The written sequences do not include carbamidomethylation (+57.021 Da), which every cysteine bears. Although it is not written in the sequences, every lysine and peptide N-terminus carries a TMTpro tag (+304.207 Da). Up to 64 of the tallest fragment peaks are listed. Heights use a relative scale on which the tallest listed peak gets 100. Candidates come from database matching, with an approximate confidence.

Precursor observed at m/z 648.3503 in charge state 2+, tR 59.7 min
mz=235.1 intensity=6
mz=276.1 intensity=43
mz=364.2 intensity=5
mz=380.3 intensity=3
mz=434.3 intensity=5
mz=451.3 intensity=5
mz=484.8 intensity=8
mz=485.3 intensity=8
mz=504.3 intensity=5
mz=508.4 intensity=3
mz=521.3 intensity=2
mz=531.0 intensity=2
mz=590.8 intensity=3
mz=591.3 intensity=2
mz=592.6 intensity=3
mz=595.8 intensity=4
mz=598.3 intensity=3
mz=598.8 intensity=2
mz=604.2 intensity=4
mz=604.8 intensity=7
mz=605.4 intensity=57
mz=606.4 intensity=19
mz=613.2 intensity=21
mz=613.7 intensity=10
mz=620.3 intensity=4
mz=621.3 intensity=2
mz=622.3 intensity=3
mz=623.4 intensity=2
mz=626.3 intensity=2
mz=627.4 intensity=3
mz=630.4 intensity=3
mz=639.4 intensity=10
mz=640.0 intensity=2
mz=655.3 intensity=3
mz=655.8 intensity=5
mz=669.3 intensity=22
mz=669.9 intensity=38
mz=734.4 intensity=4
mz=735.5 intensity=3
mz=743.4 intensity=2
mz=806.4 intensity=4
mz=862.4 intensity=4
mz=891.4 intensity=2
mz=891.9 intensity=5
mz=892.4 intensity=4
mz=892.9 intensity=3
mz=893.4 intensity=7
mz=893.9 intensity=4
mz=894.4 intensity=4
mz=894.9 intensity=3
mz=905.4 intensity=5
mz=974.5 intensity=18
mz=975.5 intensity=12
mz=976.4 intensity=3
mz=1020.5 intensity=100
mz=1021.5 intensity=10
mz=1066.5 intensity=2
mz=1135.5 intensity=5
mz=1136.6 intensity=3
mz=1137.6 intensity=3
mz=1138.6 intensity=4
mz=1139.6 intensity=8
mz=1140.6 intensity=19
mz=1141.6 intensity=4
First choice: ESVWVDTR 0.95
Modified residues: only the fixed ones; Mass error: +1.4 ppm; Bond coverage: 6 of 7
Fragment annotation: [(276.1, "y2"), (434.3, "b1"), (521.3, "b2"), (620.3, "b3"), (621.3, "b3 iso1"), (639.4, "precursor-H2O++"), (806.4, "b4"), (862.4, "y7"), (905.4, "b5"), (1020.5, "b6"), (1021.5, "b6 iso1")]

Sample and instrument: Species sampled: Streptomyces formicae. Enzyme: trypsin. The fragmentation method was CID, and the measurements were made on Orbitrap Eclipse. Fragment masses are of low resolution, good to about 0.5 m/z.